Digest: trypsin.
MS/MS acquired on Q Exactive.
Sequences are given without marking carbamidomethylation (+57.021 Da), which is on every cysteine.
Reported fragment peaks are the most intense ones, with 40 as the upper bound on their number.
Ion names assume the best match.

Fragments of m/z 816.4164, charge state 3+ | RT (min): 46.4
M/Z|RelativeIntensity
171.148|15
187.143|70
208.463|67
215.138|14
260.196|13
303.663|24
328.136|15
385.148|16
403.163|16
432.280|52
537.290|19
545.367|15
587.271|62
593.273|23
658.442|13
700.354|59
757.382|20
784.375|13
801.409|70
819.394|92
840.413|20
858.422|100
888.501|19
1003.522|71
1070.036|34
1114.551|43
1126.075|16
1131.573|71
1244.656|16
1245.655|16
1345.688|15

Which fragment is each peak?
260.196 [y2], 432.280 [y4], 545.367 [y5], 658.442 [y6], 888.501 [y8], 1003.522 [y9], 1131.573 [y10], 1244.656 [y11], 1345.688 [y12], 587.271 [b5], 700.354 [b6], 801.409 [b7], 858.422 [b8], 1114.551 [y10-NH3], 784.375 [b7-NH3], 840.413 [b8-H2O], 593.273 [b11-H2O^2], 187.143 [int IT-CO], 215.138 [int IT], 403.163 [int TGPM(ox)], 1245.655 [y11 isotope]

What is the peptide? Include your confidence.
VSRDEITGPM(ox)TLQDDDILATIK [0.99]

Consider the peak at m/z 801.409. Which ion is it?
At m/z 801.409 the ion is b7, which denotes the first 7 residues (VSRDEIT), charge 1+.

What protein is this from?
DNA-directed RNA polymerase subunit beta (rpoB, A0A2S8I1E8, Burkholderia cepacia), residues 415 to 436.